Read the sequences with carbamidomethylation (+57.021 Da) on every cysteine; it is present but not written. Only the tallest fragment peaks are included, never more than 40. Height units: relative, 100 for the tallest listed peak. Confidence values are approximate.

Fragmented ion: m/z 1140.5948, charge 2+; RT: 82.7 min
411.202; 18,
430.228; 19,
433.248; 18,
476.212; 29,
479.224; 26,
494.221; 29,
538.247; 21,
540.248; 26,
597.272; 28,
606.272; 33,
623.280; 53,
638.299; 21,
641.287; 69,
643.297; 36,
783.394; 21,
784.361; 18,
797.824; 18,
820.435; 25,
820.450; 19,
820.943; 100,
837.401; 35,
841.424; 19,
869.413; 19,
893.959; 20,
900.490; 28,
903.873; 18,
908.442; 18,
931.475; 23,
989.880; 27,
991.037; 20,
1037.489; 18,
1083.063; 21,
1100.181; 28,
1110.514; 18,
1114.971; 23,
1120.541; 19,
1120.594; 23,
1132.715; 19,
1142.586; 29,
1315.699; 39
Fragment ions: 931.475: y9, 1315.699: y13, 820.450: y17^2, 893.959: y18^2, 494.221: b5, 641.287: b6, 837.401: b8, 476.212: b5-18, 623.280: b6-18
Shortlist:
- TTSFGFPVGAATLVDEVGVDVAK (prob. 0.60)
Observed mass: 2279.175 Da

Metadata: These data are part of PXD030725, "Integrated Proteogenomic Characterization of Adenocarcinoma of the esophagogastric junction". Source organism: Homo sapiens. Digestion of the proteins employed trypsin. Which instrument? autoflex.